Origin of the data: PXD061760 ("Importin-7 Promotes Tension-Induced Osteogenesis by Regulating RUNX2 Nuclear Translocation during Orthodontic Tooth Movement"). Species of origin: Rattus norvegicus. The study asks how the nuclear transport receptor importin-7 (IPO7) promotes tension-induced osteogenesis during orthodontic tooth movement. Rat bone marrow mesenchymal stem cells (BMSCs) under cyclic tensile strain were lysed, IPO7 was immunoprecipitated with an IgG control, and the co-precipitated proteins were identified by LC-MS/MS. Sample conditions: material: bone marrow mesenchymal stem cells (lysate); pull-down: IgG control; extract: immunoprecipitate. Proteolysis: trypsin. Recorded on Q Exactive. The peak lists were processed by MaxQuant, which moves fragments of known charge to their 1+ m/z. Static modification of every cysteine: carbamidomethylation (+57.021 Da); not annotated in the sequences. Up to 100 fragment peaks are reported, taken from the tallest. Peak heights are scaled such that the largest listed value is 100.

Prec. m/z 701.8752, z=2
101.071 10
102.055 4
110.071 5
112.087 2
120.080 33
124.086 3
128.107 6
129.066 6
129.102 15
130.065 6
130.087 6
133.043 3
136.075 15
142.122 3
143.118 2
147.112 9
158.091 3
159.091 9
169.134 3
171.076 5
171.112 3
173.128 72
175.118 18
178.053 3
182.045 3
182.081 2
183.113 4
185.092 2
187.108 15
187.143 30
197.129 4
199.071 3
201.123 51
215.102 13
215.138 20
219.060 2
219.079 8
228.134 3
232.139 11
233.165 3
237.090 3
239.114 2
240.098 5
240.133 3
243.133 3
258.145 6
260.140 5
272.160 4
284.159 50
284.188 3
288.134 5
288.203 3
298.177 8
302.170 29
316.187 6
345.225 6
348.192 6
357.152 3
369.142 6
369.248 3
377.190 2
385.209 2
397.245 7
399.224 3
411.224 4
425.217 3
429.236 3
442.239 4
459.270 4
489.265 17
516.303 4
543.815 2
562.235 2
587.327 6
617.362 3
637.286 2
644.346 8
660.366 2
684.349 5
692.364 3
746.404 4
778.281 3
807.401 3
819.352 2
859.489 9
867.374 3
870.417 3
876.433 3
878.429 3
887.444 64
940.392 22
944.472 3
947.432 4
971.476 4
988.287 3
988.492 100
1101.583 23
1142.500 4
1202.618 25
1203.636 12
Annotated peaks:
175.118,y1 +R
232.139,y2 +G
345.225,y3 +I
459.270,y4 +N
587.327,y5 +Q
644.346,y6 +G
887.444,y8 +WG
988.492,y9 +T
1101.583,y10 +I
1202.618,y11 +T
201.123,b2 +TV
302.170,b3 +T
516.303,b5 +IT
944.472,b9
158.091,y1-NH3
442.239,y4-NH3
684.349,y7-NH3
870.417,y8-NH3
971.476,y9-NH3
183.113,b2-H2O
284.159,b3-H2O
397.245,b4-H2O
173.128,a2
143.118,internal IG-CO
171.112,internal IG
187.143,internal TI-CO
197.129,internal TI-H2O
215.138,internal TI
228.134,internal NI
260.140,internal TW-CO
288.134,internal TW
298.177,internal TIT-H2O
316.187,internal TIT
357.152,internal GGQN
101.071,Q immonium
112.087,R-NH3 immonium
159.091,W immonium
Proposed sequence: TVTITWGGQNIGR - almost certain, 99%
Modified residues: none
Molecular formula: C61H99N19O19
Theoretical neutral mass: 1401.7365 Da
Error: -0.4 ppm
Matched intensity: 64%
Bond coverage: 10 of 12
Protein: Filamin A (Flna, A0A8I5ZV49)
Residues the ladder does not order: T1-V2, W6-G7